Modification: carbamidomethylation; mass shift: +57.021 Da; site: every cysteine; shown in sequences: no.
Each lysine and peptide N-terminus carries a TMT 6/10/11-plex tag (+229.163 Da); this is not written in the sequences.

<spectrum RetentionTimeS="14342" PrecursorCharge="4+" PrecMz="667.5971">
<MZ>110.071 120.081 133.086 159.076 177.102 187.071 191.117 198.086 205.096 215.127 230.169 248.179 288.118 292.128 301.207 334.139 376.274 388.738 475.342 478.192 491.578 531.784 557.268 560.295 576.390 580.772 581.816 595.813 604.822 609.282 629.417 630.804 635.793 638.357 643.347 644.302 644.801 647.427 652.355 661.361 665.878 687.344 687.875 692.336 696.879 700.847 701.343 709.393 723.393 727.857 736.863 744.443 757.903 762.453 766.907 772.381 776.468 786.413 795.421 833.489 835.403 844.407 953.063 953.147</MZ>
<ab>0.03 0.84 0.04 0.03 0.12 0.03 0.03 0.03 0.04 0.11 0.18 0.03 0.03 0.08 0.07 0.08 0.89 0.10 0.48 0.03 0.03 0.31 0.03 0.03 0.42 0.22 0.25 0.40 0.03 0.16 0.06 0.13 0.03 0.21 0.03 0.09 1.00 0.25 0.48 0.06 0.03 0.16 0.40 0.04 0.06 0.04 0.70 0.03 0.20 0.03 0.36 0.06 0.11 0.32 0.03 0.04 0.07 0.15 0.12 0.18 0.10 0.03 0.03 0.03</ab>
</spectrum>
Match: AHRIS(+79.97)GGGDGALAASGFADATVK 0.99
PTMs: phosphorylation on S5 | Formula: C106[13C]8H186N31[15N]2O38P | Precursor mass error: +0.4 ppm | Share of listed intensity explained: 84% | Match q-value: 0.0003 | Species: Chlamydomonas reinhardtii | Neutral mass: 2666.359 Da | Order not shown by the fragments: H2-D9, S15-G16
Fragment ions:
110.071	immonium H
120.081	immonium F
159.076	int(AS)
177.102	int(GF-CO)
187.071	int(AD)
205.096	int(GF)
230.169	intact tag
288.118	int(DAT)
292.128	int(SGF)
301.207	b1
334.139	int(FAD)
376.274	y1
388.738	b5-H3PO4²⁺
475.342	y2
491.578	b13³⁺
531.784	b9-H3PO4²⁺
560.295	b10-H3PO4²⁺
576.390	y3
580.772	b9²⁺
595.813	b11-H3PO4²⁺
609.282	b10²⁺
629.417	y4-H2O
635.793	b11-H2O²⁺
644.801	b11²⁺
647.427	y4
652.355	b12-H3PO4²⁺
687.875	b13-H3PO4²⁺
692.336	b12-H2O²⁺
701.343	b12²⁺
723.393	b14-H3PO4²⁺
727.857	b13-H2O²⁺
736.863	b13²⁺
744.443	y5-H2O
762.453	y5
766.907	b15-H3PO4²⁺
772.381	b14²⁺
776.468	b5-H3PO4
795.421	b16-H3PO4²⁺
833.489	y6
835.403	b16-H2O²⁺
844.407	b16²⁺

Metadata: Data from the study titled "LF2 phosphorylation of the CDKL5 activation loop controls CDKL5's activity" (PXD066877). Taxonomy: Chlamydomonas reinhardtii. Conditions of this sample: method: TMT 6-plex, Q Exactive Plus. Cleavage enzyme: trypsin. Ion dissociation was performed by HCD.